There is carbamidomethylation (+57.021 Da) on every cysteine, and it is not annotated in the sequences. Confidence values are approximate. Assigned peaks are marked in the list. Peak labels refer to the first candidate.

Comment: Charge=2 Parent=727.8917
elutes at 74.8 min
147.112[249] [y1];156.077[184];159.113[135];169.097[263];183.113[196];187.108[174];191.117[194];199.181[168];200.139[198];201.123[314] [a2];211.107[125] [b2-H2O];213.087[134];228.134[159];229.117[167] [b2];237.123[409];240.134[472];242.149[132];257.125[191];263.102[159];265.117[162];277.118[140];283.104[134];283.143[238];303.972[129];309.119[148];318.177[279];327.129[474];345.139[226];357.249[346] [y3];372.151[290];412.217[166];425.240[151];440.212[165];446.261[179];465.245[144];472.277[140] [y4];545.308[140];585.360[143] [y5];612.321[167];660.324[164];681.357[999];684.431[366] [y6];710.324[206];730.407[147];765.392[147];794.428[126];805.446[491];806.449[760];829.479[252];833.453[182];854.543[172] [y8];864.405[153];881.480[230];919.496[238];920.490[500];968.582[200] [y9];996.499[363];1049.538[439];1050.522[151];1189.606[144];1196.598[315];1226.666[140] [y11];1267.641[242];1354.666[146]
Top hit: EVEENGIVLDPLK
Match confidence: 0.99
Formula: C64H107N15O23
Mass error: +1.7 ppm
Share of listed intensity explained: 15%
Cleavages seen: 8 of 12
From protein: Ceramide transfer protein (CERT1, Q9GKI7)
Location: 433-445
Organism: Bos taurus
Stretches of unproven order: E1-V2, G6-I7, P11-L12

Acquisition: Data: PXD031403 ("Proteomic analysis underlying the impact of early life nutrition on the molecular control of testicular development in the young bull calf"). Sample origin: Bos taurus. Recorded for this sample: material: testes parenchyma. Protein digestion was performed with trypsin. The peptide ions were fragmented by HCD; the mass spectrometer was Q Exactive.